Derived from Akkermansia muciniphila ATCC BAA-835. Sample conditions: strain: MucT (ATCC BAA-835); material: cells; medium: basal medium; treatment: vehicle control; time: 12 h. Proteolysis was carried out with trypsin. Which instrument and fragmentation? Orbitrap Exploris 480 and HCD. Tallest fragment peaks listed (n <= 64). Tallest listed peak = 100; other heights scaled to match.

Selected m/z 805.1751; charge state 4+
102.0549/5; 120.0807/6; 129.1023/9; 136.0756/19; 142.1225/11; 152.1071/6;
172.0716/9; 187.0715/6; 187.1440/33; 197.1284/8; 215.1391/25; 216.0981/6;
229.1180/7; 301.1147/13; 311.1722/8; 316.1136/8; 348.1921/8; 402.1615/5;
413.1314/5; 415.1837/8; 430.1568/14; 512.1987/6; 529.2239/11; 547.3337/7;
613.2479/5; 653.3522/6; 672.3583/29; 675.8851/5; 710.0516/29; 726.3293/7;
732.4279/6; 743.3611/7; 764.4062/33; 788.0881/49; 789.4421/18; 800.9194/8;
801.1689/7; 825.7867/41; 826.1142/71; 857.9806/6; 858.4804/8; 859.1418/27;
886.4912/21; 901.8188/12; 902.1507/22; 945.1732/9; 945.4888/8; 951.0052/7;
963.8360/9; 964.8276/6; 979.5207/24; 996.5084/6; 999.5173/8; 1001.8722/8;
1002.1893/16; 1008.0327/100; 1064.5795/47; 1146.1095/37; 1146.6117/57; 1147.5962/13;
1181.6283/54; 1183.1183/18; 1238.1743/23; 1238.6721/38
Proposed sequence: LTNGEEVIAYIGGEGHNLQEHSIVLVRGGR
Estimated confidence: high, 99%
Calculated mass: 3216.6640 Da
Share of listed intensity explained: 85%
Backbone bonds with an ion: 16 of 29
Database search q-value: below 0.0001
Stretches of unproven order: L1-T2, G4-E5, E6-V7, Q19-E20, H21-R30
Fragment matches:
m/z 102.0549: imm. E
m/z 136.0756: imm. Y
m/z 172.0716: int(NG)
m/z 187.0715: int(GE)
m/z 187.1440: a2
m/z 197.1284: b2-H2O
m/z 215.1391: b2
m/z 216.0981: int(TN)
m/z 229.1180: int(EV)
m/z 301.1147: int(NGE)
m/z 311.1722: b3-H2O
m/z 316.1136: int(GEE)
m/z 348.1921: int(IAY)
m/z 402.1615: int(TNGE)
m/z 415.1837: int(GEEV)
m/z 430.1568: int(NGEE)
m/z 547.3337: y10++
m/z 653.3522: y18+++
m/z 672.3583: y19+++
m/z 675.8851: y12++
m/z 710.0516: y20+++
m/z 726.3293: b7-NH3
m/z 732.4279: y13++
m/z 743.3611: b7
m/z 764.4062: y21+++
m/z 788.0881: y22+++
m/z 789.4421: y14++
m/z 800.9194: p-NH3++++
m/z 801.1689: p-NH3++++ M+1
m/z 825.7867: y23+++
m/z 826.1142: y23+++ M+1
m/z 857.9806: y15++
m/z 858.4804: y15++ M+1
m/z 886.4912: y16++
m/z 901.8188: y25+++
m/z 902.1507: y25+++ M+1
m/z 951.0052: y17++
m/z 963.8360: y27+++
m/z 979.5207: y18++
m/z 999.5173: y19-NH3++
m/z 1008.0327: y19++
m/z 1064.5795: y20++
m/z 1146.1095: y21++
m/z 1146.6117: y21++ M+1
m/z 1181.6283: y22++
m/z 1238.1743: y23++
m/z 1238.6721: y23++ M+1